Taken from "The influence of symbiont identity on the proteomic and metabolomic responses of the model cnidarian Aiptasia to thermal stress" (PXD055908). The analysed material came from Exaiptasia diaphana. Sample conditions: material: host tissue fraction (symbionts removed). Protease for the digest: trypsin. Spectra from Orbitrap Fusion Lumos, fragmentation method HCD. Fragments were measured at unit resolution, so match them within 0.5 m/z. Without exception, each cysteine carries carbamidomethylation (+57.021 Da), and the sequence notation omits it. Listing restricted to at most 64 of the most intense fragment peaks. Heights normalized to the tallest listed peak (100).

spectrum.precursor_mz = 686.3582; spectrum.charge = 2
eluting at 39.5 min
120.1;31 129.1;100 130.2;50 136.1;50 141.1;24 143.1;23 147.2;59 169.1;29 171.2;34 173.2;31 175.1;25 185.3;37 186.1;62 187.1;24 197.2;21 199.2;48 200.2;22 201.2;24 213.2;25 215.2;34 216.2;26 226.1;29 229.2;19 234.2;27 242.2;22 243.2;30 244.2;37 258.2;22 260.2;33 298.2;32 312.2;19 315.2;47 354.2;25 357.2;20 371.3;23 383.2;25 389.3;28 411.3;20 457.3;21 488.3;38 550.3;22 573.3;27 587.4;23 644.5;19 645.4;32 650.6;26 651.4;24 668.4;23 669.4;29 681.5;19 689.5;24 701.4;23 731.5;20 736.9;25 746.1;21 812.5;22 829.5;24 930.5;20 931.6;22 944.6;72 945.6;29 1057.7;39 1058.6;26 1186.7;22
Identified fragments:
y1-H2O: 129.1
y1: 147.2
b2-NH3: 169.1
b2: 186.1
y2-H2O: 242.2
y2-NH3: 243.2
y2: 260.2
b3-NH3: 298.2
b3: 315.2
y3-H2O: 371.3
y3: 389.3
b4-NH3: 411.3
y4: 488.3
y5: 587.4
y6: 701.4
y7-NH3: 812.5
y7: 829.5
y8: 944.6
y8 13C: 945.6
y9: 1057.7
y9 13C: 1058.6
y10: 1186.7
Peptide candidates:
#1 ANELDQNVVELK (99%)
Modified residues: none
Formula: C58H98N16O22
Theoretical neutral mass: 1370.7042 Da
Mass error: -1.7 ppm
Bonds covered: 10 of 11
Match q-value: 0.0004
Protein: Prominin-1-A-like (A0A913YTY5)
Observed mass: 1370.702 Da
Stretches of unproven order: A1-N2